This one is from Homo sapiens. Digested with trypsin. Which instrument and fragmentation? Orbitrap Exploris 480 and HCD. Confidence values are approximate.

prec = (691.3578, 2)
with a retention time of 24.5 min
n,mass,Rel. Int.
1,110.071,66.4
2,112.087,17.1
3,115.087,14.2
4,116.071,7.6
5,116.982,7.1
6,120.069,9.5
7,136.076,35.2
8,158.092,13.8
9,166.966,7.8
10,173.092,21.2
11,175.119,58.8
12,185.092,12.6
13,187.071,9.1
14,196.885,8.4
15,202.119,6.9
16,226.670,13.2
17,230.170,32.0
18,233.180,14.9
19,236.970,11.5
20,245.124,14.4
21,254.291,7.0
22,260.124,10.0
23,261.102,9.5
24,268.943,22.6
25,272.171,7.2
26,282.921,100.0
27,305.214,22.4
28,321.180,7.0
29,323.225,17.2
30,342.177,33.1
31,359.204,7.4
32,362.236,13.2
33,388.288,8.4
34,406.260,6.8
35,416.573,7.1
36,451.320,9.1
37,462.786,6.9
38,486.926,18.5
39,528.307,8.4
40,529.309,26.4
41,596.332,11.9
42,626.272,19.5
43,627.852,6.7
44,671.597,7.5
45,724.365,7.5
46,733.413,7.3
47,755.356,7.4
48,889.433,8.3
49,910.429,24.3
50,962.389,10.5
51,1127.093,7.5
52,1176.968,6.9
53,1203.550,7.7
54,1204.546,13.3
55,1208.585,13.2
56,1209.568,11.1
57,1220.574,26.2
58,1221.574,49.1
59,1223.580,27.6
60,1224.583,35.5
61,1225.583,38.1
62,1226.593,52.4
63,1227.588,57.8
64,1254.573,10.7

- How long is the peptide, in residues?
  Its length is 11 residues.

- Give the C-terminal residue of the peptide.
  R = arginine.

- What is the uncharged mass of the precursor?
  A neutral mass of 1380.701 Da follows from (m/z − 1.00728) × 2.

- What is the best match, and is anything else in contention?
  [TMTpro]-GMSSGEGLPSR
Probability: 0.99

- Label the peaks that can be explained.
  112.087 -> imm(R-NH3), 158.092 -> y1-NH3, 175.119 -> y1, 245.124 -> y2-NH3, 305.214 -> intact tag, 342.177 -> y3-NH3, 359.204 -> y3, 362.236 -> b1, 529.309 -> y5, 724.365 -> b5, 889.433 -> y9, 910.429 -> b7

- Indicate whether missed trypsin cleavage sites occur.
  No.

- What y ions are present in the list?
  y1, y3, y5 and y9.

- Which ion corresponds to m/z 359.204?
  The ion at m/z 359.204 is y3, corresponding to the last 3 residues (PSR), charge 1+.

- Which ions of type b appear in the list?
  b1, b5 and b7.